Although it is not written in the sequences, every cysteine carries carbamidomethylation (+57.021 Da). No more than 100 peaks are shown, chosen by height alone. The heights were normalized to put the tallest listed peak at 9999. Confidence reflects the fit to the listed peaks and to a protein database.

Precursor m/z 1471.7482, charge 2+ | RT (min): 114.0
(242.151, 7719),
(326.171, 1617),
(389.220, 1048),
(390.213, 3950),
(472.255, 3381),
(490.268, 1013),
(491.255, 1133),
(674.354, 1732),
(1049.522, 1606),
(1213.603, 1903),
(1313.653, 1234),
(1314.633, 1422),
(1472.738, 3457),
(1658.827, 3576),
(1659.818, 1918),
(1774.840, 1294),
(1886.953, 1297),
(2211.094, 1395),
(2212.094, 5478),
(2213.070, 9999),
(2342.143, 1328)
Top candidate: IQFTIEPLDLDSEKTYEFVNAVTGGR 90%
Modified residues: none
Molecular formula: C132H204N32O44
Monoisotopic mass: 2941.4709 Da
Mass error: +3.7 ppm
Protein match: Elongation factor G (fusA, A0A4Y4B0X9)
Location: 518-543
Neutral mass: 2941.482 Da
Fragment matches: b2 242.151; internal PLD 326.171; b3 389.220; y4 390.213; b4-H2O 472.255; b4 490.268; internal FTIE 491.255; y7 674.354; y12 1313.653; y20 2211.094

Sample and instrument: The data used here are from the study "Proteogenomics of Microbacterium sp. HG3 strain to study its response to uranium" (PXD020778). Organism: Microbacterium sp. Conditions of this sample: strain: HG3. The proteins underwent trypsin digestion. The instrument in this experiment was Q Exactive HF.